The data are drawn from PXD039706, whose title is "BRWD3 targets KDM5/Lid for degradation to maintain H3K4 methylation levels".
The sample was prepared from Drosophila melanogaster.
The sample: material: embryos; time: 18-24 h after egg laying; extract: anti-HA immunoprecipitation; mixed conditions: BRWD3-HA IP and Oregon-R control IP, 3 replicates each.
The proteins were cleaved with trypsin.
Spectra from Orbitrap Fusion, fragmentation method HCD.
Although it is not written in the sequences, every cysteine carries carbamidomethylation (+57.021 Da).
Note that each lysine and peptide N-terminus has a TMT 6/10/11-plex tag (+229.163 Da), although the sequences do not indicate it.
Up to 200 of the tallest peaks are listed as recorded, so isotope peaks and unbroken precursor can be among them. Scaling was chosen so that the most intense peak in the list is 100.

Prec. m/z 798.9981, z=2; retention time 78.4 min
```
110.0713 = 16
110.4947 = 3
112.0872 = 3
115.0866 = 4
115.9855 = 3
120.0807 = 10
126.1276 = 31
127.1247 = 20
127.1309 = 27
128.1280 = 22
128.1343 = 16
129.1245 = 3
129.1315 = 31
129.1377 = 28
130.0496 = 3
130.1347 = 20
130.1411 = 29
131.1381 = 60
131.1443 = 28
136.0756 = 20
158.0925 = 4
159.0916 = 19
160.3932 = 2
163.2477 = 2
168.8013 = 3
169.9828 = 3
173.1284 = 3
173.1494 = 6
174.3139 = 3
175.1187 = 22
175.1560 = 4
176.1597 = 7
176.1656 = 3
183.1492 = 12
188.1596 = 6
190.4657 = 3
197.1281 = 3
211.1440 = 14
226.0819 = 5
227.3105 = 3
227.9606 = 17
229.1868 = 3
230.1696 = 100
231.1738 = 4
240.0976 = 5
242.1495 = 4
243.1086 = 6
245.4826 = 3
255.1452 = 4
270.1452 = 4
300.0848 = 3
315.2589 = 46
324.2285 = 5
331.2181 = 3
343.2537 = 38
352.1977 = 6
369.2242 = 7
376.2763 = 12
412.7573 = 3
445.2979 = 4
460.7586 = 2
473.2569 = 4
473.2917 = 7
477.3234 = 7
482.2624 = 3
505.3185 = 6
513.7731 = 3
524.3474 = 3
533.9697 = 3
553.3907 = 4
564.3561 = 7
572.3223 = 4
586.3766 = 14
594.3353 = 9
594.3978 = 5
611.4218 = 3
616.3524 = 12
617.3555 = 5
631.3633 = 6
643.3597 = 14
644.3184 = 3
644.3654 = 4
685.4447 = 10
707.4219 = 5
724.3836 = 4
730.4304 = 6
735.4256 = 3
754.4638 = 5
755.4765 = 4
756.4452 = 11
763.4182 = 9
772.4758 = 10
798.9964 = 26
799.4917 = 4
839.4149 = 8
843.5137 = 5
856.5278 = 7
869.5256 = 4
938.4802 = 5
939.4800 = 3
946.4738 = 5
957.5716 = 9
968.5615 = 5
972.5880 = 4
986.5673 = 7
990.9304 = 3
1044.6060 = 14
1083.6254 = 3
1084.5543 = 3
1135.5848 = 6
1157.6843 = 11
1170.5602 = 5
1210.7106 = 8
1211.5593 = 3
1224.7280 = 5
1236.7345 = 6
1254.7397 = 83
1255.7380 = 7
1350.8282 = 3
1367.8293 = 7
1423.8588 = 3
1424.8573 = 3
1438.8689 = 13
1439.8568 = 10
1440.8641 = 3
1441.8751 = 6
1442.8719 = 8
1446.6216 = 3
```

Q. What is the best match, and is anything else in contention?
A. LPLSTTGSPLLIR
ID confidence: almost certain, 99%

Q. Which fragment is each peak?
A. 112.0872: immonium R-NH3, 126.1276: reporter, 127.1247: reporter, 127.1309: reporter, 128.1280: reporter, 128.1343: reporter, 129.1245: reporter, 129.1315: reporter, 129.1377: reporter, 130.1347: reporter, 130.1411: reporter, 131.1381: reporter, 131.1443: reporter, 158.0925: y1-NH3, 175.1187: y1, 230.1696: whole tag, 231.1738: whole tag+i, 315.2589: a1, 324.2285: internal PLL, 343.2537: b1, 553.3907: b3, 594.3978: y5-NH3, 611.4218: y5, 755.4765: y7, 798.9964: precursor(2+), 799.4917: precursor(2+)+i, 856.5278: y8, 957.5716: y9, 968.5615: b8-H2O, 986.5673: b8, 1044.6060: y10, 1083.6254: b9, 1157.6843: y11, 1236.7345: y12-H2O, 1254.7397: y12, 1255.7380: y12+i

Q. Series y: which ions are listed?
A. y1, y5, y7, y8, y9, y10, y11 and y12.

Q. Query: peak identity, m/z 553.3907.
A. That's b3 at m/z 553.3907, in other words the first 3 residues (LPL), charge 1+.

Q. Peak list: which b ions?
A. b1, b3, b8 and b9.

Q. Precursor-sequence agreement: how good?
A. m/z (calc) = 798.9979; error = +0.2 ppm.